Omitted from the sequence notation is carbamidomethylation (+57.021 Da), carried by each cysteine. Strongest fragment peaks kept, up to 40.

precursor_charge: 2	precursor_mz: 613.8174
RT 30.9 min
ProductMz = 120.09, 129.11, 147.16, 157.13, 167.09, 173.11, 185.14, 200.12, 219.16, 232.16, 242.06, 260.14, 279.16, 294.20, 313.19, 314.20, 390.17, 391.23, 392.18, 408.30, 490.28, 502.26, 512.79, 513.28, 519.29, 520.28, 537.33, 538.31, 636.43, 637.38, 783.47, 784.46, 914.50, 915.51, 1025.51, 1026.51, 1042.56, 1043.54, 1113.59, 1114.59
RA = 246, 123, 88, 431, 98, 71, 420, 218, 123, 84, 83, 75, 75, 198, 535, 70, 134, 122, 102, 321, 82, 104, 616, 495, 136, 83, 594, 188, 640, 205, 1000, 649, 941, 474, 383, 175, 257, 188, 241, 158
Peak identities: 120.09: imm. F, 129.11: y1-H2O, 147.16: y1, 157.13: a2, 167.09: b2-H2O, 185.14: b2, 294.20: y2, 313.19: b3, 390.17: y3-H2O, 408.30: y3, 519.29: y4-H2O, 537.33: y4, 538.31: y4 13C, 636.43: y5, 637.38: y5 13C, 783.47: y6, 784.46: y6 13C, 914.50: y7, 915.51: y7 13C, 1025.51: y8-NH3, 1026.51: y8-NH3 13C, 1042.56: y8, 1043.54: y8 13C, 1113.59: y9, 1114.59: y9 13C
Rank 1: LAQMFVENFK
Confidence: confident
Not ruled out: none close
PTMs: none
Error: +3.0 ppm
Share of listed intensity explained: 79%
Cleavages seen: 9 of 9
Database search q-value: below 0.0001
Neutral mass: 1225.620 Da

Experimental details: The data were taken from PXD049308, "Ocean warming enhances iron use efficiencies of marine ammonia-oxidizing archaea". Derived from Nitrosopumilus maritimus SCM1. Sample details: strain: SCM1; material: whole cells; medium: trace metal clean medium with 1 mM ammonia. The protease used was trypsin. The instrument was Orbitrap Fusion. Fragments were measured at unit resolution, so match them within 0.5 m/z.